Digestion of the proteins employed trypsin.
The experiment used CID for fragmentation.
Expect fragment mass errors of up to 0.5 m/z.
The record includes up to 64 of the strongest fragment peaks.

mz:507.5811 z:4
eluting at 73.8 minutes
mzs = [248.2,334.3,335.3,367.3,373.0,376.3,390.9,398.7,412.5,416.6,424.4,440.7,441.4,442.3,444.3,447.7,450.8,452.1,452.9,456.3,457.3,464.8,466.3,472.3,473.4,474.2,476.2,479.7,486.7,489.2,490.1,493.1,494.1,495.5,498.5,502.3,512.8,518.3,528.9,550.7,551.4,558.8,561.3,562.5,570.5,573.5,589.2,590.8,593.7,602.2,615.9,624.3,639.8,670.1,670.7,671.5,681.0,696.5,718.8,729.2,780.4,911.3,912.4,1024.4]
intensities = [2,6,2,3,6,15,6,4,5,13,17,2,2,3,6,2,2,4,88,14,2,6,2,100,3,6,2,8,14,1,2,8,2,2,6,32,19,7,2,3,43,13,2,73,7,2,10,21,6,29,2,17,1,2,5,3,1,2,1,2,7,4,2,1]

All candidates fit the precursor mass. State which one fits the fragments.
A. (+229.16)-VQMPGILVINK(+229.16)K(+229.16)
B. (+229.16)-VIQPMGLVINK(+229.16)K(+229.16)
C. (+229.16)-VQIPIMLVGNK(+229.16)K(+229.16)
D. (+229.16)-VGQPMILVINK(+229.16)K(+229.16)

(+229.16)-VQIPIMLVGNK(+229.16)K(+229.16), candidate C. Match counts for b and y ions: 5 for A, 10 for B, 18 for C and 4 for D.

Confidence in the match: confident
Peak assignments: 376.3 (y1) | 416.6 (y7^3) | 424.4 (y3^2) | 452.9 (y4^2) | 456.3 (b6^2) | 486.7 (y9^3) | 502.3 (y5^2) | 512.8 (b7^2) | 558.8 (y6^2) | 562.5 (b8^2) | 570.5 (b3) | 590.8 (b9^2) | 624.3 (y7^2) | 780.4 (b5)